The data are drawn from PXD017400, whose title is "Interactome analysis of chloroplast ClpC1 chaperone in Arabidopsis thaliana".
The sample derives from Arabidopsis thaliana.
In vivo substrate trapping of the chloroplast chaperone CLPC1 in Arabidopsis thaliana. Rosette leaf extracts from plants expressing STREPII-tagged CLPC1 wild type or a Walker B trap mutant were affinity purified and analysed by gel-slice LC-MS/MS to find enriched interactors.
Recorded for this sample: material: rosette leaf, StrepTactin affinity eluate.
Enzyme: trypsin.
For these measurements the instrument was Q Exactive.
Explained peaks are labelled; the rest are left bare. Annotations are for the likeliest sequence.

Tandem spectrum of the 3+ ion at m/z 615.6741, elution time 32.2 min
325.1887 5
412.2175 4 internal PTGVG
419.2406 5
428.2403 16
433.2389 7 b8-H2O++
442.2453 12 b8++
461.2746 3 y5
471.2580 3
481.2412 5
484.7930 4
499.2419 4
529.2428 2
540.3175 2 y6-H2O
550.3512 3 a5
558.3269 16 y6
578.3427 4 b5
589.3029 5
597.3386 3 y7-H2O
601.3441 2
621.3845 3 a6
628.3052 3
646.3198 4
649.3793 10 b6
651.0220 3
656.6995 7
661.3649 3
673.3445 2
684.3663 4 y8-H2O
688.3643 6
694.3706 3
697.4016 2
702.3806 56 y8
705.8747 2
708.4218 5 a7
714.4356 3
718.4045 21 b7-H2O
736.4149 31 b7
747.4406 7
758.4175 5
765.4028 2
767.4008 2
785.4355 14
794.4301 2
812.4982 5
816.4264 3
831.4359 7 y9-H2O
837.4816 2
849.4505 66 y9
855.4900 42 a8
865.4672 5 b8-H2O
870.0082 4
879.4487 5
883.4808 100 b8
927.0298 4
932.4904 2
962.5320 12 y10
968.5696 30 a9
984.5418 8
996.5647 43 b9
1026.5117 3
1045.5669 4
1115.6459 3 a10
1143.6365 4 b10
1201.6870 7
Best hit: PNRPIASFIFSGPTGVGK
Posterior probability: 90%
Could also be: none close
Formula: C85H133N23O23
Matched intensity: 75%
Bond coverage: 8 of 17
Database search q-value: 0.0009
Measured neutral mass: 1844.000 Da
Residues the ladder does not order: P1-I5, S11-G12, T14-K18